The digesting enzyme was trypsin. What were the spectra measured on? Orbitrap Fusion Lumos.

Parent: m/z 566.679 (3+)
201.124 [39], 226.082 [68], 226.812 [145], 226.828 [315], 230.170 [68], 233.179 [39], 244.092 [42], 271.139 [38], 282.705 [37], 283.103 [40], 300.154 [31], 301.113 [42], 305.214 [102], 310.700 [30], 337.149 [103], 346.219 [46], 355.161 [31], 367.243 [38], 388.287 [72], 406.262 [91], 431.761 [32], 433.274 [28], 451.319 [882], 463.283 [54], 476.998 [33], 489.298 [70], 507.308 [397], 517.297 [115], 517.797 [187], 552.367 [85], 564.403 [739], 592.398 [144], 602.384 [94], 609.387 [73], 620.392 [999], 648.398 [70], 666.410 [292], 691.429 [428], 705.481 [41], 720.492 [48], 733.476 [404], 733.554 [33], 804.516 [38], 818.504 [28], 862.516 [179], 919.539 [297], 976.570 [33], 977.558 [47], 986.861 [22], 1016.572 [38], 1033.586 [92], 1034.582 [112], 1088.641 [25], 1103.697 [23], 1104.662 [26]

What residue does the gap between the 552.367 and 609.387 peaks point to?
It works out to 57.020, which fits glycine (G) (residue mass 57.021).

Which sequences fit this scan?
[TMTpro]-TTLAIDIGGTK[TMTpro]
Probability: 0.99
Other possibilities: none in contention

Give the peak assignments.
620.392 b3+
451.319 y1+
691.429 b4+
507.308 b2+
919.539 b6+
666.410 y4+
592.398 a3+
305.214 cleaved tag
602.384 b3-H2O+
406.262 b1+
552.367 y2+
609.387 y3+
648.398 y4-H2O+
489.298 b2-H2O+
804.516 b5+
300.154 internal AID

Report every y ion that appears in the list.
y1, y2, y3 and y4.

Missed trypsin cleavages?
No missed sites.

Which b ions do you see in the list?
b1, b2, b3, b4, b5 and b6.

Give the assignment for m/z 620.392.
That peak, m/z 620.392, is b3+: the first 3 residues (TTL), charge 1+.